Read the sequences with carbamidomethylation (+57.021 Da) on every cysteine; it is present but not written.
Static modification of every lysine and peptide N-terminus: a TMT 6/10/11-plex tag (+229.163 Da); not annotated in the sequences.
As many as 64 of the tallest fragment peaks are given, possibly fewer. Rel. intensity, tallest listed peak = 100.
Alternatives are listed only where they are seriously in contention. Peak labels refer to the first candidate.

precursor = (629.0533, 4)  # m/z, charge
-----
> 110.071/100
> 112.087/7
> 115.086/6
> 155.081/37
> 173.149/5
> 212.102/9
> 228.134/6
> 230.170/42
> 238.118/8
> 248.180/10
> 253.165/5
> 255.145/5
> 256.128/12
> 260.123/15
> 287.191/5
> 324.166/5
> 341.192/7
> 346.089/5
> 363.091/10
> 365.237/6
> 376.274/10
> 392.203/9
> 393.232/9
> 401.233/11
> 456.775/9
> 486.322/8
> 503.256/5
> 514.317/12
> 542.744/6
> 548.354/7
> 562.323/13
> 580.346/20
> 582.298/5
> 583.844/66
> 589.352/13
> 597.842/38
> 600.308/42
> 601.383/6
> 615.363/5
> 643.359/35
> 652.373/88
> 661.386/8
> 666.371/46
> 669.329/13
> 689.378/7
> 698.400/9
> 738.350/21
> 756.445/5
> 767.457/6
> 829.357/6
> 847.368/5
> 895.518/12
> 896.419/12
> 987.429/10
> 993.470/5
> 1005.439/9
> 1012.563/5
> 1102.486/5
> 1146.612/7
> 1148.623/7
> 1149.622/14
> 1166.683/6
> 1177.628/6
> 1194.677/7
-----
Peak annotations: 110.071 [immonium H] | 112.087 [immonium R-17] | 155.081 [internal-PG] | 212.102 [internal-PGG] | 228.134 [internal-NL] | 230.170 [cleaved tag] | 238.118 [internal-PGT-18] | 256.128 [internal-PGT] | 260.123 [y(3)] | 287.191 [b(1)] | 341.192 [internal-PSR] | 401.233 [b(2)] | 456.775 [b(6)(2+)] | 486.322 [a(3)] | 503.256 [y(5)] | 514.317 [b(3)] | 542.744 [y(11)-98(2+)] | 562.323 [b(9)(2+)] | 582.298 [y(6)-18] | 597.842 [b(10)(2+)] | 600.308 [y(6)] | 615.363 [a(4)] | 643.359 [b(4)] | 666.371 [b(11)(2+)] | 669.329 [y(7)-98] | 756.445 [b(5)] | 829.357 [y(8)-98] | 895.518 [b(6)-17] | 987.429 [y(10)-98] | 1166.683 [a(10)] | 1194.677 [b(10)]
Sequence: GNLELRPGGAHPGTCS[+79.9663]PSRPGS - 0.75 or GNLELRPGGAHPGT[+79.9663]CSPSRPGS - 0.20
Protein: CDK5 regulatory subunit-associated protein 2 (CDK5RAP2, Q96SN8)

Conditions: Derived from Homo sapiens. Proteolysis was carried out with trypsin. The mass spectrometer used for acquisition was Q Exactive.